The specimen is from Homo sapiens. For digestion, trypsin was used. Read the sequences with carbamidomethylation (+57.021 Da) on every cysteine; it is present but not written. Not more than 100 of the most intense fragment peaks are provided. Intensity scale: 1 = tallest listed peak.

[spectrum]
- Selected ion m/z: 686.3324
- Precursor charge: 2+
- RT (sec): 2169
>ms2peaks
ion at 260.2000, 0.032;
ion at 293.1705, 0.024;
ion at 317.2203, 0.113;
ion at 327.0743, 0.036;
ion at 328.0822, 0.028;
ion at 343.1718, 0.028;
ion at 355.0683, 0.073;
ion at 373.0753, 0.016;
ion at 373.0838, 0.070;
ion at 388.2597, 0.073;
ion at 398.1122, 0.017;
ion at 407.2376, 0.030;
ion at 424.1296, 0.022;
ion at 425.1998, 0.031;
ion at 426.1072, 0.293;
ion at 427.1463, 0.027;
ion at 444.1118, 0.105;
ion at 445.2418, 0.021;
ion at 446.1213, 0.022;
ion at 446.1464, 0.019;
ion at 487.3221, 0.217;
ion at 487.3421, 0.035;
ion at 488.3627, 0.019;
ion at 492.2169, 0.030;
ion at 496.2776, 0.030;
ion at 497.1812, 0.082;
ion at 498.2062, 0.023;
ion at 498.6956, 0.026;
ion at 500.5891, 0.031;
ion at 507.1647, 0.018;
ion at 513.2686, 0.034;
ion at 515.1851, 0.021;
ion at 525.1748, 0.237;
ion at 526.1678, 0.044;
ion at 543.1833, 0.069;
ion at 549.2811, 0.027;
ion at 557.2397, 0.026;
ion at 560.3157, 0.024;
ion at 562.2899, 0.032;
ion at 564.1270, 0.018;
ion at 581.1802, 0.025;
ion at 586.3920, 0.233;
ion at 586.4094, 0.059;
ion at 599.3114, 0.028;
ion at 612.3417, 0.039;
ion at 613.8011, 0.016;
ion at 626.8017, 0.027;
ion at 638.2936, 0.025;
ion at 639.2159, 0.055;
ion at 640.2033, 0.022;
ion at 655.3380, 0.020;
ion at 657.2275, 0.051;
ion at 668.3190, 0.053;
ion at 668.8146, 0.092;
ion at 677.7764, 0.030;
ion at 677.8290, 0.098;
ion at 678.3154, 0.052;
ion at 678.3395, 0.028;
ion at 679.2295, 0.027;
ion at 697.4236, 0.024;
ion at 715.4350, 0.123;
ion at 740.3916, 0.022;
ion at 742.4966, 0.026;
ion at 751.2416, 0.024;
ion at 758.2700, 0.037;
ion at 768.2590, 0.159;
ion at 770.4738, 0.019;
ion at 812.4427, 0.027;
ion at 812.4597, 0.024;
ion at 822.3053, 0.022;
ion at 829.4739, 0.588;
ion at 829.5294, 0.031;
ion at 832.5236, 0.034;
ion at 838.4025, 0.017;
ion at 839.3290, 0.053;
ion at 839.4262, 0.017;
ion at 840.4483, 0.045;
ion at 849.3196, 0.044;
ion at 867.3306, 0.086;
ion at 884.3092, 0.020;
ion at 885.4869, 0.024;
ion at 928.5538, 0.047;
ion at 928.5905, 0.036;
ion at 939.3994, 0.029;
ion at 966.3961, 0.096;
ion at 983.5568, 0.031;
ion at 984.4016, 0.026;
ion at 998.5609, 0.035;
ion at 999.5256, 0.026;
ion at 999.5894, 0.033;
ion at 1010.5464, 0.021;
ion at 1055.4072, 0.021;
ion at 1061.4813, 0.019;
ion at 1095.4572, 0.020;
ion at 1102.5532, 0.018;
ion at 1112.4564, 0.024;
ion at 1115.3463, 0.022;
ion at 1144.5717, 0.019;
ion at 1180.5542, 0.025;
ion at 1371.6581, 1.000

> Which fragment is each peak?
260.2000 [y2], 317.2203 [y3], 355.0683 [b2-18], 373.0838 [b2], 388.2597 [y4], 426.1072 [b3-18], 444.1118 [b3], 487.3221 [y5], 525.1748 [b4-18], 543.1833 [b4], 586.3920 [y6], 639.2159 [b5-18], 640.2033 [b5-17], 657.2275 [b5], 677.8290 [parent-17(2+)], 697.4236 [y7-18], 715.4350 [y7], 768.2590 [b6-18], 812.4597 [y8-17], 829.4739 [y8], 867.3306 [b7-18], 928.5538 [y9], 966.3961 [b8-18], 984.4016 [b8], 999.5894 [y10], 1095.4572 [b10-17], 1112.4564 [b10], 1371.6581 [parent]

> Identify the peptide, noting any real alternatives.
EY(+79.97)AVNEVVAGIK
Conf.: very strong

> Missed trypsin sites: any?
No missed sites.

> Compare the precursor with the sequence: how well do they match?
The error is +1.4 ppm, given a calculated m/z of 686.3314.

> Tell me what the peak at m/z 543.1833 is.
Ion: b4. m/z: 543.1833. Corresponds to the first 4 residues (EYAV), charge 1+.